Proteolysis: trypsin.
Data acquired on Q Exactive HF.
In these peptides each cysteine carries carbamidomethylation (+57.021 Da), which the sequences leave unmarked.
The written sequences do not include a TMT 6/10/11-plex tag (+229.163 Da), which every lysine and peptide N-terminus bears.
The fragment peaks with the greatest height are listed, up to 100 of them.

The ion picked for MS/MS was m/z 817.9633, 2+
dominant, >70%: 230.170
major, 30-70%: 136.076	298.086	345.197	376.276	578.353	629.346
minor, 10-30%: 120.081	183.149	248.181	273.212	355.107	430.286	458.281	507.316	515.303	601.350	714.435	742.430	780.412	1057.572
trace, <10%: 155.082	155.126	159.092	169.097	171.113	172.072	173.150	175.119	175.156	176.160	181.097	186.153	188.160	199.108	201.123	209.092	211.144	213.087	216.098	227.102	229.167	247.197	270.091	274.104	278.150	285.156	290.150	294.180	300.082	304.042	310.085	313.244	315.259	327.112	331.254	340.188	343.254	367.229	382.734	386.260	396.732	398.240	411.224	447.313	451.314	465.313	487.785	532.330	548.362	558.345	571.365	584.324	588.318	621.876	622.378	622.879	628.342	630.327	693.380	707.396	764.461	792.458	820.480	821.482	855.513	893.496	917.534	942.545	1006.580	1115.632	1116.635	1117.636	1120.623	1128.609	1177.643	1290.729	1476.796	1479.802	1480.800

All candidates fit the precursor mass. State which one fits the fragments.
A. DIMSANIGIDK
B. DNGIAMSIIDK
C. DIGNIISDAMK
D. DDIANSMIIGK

C
b and y ions matched in the spectrum: 5 for A, 5 for B, 19 for C and 3 for D.

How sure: very strong, 99%
Fragment ions:
- y1, 376.28
- y2, 507.32
- y3, 578.35
- y4, 693.38
- y5, 780.41
- y6, 893.50
- y7, 1006.58
- y8, 1120.62
- y9, 1177.64
- y10, 1290.73
- b1, 345.20
- b2, 458.28
- b3, 515.30
- b4, 629.35
- b5, 742.43
- b6, 855.51
- b7, 942.55
- b8, 1057.57
- b9, 1128.61
- a2, 430.29
- a4, 601.35
- a5, 714.44
- internal-IG, 171.11
- internal-GN, 172.07
- internal-IS, 201.12
- internal-SDA, 274.10
- internal-IGN, 285.16
- internal-IGNI, 398.24
- intact tag, 230.17